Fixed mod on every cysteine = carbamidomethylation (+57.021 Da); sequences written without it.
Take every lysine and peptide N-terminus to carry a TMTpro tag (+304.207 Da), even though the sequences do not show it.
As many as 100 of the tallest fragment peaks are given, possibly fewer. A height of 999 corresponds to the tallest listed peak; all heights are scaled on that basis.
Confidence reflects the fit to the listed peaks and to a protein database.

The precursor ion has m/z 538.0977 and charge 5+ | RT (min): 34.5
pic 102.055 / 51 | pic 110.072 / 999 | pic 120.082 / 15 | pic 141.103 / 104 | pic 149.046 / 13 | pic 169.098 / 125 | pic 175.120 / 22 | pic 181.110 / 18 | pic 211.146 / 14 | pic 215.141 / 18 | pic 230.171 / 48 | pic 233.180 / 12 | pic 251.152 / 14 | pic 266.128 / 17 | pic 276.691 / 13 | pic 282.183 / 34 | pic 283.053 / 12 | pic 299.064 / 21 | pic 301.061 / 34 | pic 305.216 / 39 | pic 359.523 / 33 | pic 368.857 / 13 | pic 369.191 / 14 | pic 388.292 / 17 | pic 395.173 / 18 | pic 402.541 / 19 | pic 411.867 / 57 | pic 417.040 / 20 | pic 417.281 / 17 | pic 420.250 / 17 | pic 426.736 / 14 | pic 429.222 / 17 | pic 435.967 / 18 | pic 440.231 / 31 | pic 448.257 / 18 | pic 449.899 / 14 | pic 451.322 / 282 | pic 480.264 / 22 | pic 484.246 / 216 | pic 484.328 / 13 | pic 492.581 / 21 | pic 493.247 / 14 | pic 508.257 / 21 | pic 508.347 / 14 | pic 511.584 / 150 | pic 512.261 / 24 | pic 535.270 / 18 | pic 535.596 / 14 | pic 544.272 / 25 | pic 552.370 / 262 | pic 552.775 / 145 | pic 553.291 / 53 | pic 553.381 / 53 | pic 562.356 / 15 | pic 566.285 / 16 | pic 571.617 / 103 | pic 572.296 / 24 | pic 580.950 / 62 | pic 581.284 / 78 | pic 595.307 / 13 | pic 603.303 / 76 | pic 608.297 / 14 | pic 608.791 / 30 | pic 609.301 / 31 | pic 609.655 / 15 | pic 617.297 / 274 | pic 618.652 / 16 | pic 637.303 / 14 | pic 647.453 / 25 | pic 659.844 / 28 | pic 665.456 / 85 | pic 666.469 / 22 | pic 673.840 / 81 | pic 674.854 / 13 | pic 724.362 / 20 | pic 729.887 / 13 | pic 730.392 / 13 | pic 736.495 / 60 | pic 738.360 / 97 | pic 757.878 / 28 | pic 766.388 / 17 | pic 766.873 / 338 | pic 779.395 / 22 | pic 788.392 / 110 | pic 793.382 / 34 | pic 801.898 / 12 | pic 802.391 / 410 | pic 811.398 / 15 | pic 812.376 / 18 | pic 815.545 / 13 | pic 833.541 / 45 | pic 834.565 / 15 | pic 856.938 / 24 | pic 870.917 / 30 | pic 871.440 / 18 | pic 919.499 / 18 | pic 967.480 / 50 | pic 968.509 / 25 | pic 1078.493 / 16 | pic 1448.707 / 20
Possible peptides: {"DRFEDHEIEGAHLPALTK": 0.99}
Modifications: only the fixed ones | Formula: C107[13C]14H190N28[15N]4O36 | Theoretical neutral mass: 2685.4372 Da | Mass error: +5.6 ppm | Share of listed intensity explained: 77% | Cleavages seen: 15 of 17 | Source protein: SH3 and multiple ankyrin repeat domains protein 3 (Shank3, Q4ACU6) | Organism: Mus musculus | Observed mass: 2685.452 Da | Residues whose order the peaks leave open: R2-E4
Interpreted peaks: 102.055 = imm E, 110.072 = imm H, 120.082 = imm F, 141.103 = int. PA-28, 169.098 = int. PA, 211.146 = int. LP, 215.141 = int. LT, 251.152 = int. HL, 266.128 = int. GAH, 276.691 = y2^2+, 282.183 = int. LPA, 305.216 = intact tag, 368.857 = b6^3+, 369.191 = b6^3+ isotope, 411.867 = b7^3+, 417.281 = y5^2+, 420.250 = b1, 426.736 = b4^2+, 451.322 = y1, 484.246 = b5^2+, 492.581 = b9^3+, 511.584 = b10^3+, 535.270 = b11^3+, 544.272 = b6-17^2+, 552.370 = y2, 552.775 = b6^2+, 580.950 = b12^3+, 581.284 = b12^3+ isotope, 608.297 = b7-18^2+, 608.791 = b7-17^2+, 617.297 = b7^2+, 618.652 = b13^3+, 647.453 = y3-18, 665.456 = y3, 673.840 = b8^2+, 736.495 = y4, 738.360 = b9^2+, 757.878 = b10-18^2+, 766.873 = b10^2+, 793.382 = b11-18^2+, 802.391 = b11^2+, 815.545 = y5-18, 833.541 = y5, 870.917 = b12^2+, 967.480 = b5

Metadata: The sample is from Mus musculus. Protease used: trypsin. The measurements were made on Orbitrap Fusion Lumos.